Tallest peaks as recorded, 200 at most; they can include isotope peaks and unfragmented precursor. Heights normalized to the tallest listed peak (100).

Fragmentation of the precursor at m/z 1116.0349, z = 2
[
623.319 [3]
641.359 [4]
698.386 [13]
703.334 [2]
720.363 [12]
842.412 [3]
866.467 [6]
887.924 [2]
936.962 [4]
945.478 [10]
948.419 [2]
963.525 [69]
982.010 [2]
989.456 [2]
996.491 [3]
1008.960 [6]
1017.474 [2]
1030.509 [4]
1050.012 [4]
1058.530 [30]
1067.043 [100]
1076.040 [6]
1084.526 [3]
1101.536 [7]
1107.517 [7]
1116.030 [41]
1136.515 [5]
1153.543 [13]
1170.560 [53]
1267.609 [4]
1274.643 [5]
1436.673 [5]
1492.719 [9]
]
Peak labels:
641.359	y6+
698.386	y7+
866.467	y9+
963.525	y10+
1030.509	b9+
1101.536	b10+
1274.643	y14-H3PO4+
842.412	b7-NH3+
1084.526	b10-NH3+
1170.560	b11-H3PO4+
1267.609	b12-H3PO4+
1492.719	b15-H3PO4+
945.478	b19-H3PO4++
1067.043	prec-H3PO4++
1107.517	prec-NH3++
1116.030	prec++
Proposed sequence: KNLFNNQGNAS(+79.97)PPAGPSNVPK (confidence 90%)
Modified residues: phosphorylation on S11
Molecular formula: C93H148N29O33P
Theoretical neutral mass: 2230.0532 Da
Intensity explained: 77%
Protein match: FYN-binding protein 1 (FYB1, O15117)
Order taken from the database: K1-N9, P13-A14, P16-K21

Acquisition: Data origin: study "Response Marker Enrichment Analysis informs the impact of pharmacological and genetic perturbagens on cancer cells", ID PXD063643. The sample was taken from Homo sapiens. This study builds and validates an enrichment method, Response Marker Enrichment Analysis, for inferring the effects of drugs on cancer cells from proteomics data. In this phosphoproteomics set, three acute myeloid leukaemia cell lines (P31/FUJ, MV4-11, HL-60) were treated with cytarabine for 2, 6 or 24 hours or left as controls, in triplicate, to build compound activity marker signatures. Recorded for this sample: strain: P31/FUJ; material: acute myeloid leukaemia cell line cells; health: acute myeloid leukaemia; treatment: cytarabine; dose: 2 µM; time: 2 h; extract: phosphopeptide enrichment (TiO2). The sample was digested using trypsin. Instrument for these spectra: Q Exactive.